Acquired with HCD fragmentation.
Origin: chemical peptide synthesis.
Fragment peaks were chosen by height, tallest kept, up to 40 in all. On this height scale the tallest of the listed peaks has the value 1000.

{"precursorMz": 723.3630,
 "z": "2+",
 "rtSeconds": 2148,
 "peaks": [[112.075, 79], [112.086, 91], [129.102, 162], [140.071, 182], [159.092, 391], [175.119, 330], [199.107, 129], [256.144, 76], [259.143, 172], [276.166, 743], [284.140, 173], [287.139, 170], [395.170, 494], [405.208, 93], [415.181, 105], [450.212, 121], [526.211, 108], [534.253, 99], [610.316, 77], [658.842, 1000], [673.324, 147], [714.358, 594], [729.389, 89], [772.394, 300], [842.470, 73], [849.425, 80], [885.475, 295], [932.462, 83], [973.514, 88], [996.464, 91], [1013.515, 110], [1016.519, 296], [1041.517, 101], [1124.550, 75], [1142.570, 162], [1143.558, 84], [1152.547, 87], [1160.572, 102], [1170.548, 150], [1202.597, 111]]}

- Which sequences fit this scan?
  EPWMIVREETR
Posterior probability: 99%

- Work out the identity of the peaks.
  y10^2+ 658.842, y2 276.166, parent-H2O^2+ 714.358, b3-H2O 395.170, imm. W 159.092, y1 175.119, y6-NH3 772.394, y8-NH3 1016.519, y7-NH3 885.475, int PW 284.140, y2-NH3 259.143, y5-NH3 673.324, a2 199.107, y9-NH3 1202.597, a8 1013.515, b4-H2O 526.211, int PWM 415.181, b8 1041.517, y4 534.253, y3 405.208, imm. R-NH3 112.086, b9-H2O 1152.547, y9^2+ 610.316, int PW-CO 256.144

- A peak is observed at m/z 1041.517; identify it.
  Ion b8 is the peak at m/z 1041.517: the first 8 residues (EPWMIVRE), charge 1+.

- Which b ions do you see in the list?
  b8.

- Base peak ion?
  At m/z 658.842: y10^2+, corresponding to the last 10 residues (PWMIVREETR), charge 2+.

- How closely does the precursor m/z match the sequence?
  The calculated m/z equals 723.3639; accordingly, the error equals -1.3 ppm.